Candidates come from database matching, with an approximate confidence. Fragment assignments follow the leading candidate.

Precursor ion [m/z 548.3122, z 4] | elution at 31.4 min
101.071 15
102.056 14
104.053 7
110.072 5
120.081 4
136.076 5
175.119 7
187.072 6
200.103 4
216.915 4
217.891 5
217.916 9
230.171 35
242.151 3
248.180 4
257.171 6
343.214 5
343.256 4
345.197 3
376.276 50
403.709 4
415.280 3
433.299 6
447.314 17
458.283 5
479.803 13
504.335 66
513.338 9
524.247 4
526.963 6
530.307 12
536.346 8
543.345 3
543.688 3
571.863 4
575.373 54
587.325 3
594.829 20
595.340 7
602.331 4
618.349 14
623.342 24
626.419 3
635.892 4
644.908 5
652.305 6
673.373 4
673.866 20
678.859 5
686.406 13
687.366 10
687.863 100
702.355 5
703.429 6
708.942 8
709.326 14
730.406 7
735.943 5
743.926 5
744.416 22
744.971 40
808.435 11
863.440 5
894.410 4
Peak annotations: {"101.071": "Q immonium", "102.056": "E immonium", "187.072": "EG internal", "200.103": "QA internal", "230.171": "intact tag", "242.151": "IQ internal", "345.197": "b1", "376.276": "y1", "447.314": "y2", "458.283": "b2", "504.335": "y3", "530.307": "b5++", "575.373": "y4", "587.325": "b3", "594.829": "b6++", "623.342": "b7++", "673.373": "K[TMT6plex]EGE internal", "678.859": "b8-H2O++", "686.406": "y5-NH3", "687.863": "b8++", "702.355": "b4", "703.429": "y5", "735.943": "y10-H2O++", "808.435": "b10++"}
Peptide matches: {"[TMT6plex]-DLEDK[TMT6plex]EGEIQAGAK[TMT6plex]": "firm"}
PTMs: a TMT 6/10/11-plex tag on the N-terminus, a TMT 6/10/11-plex tag on K5 and a TMT 6/10/11-plex tag on K14; Chemical formula: C86[13C]12H163N20[15N]3O32; Intensity explained: 61%; Backbone bonds with an ion: 13 of 13; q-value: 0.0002; Protein match: Cytoplasmic dynein 1 intermediate chain 2 (Dync1i2, Q62871); Measured neutral mass: 2189.220 Da

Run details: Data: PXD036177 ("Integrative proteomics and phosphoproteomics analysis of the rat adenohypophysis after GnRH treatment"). The sample is from Rattus norvegicus. The sample: material: adenohypophysis; multiplexed conditions: negative control and GnRH (gonadorelin) treated. Protease used: trypsin. The fragmentation method was HCD, and the measurements were made on Q Exactive HF.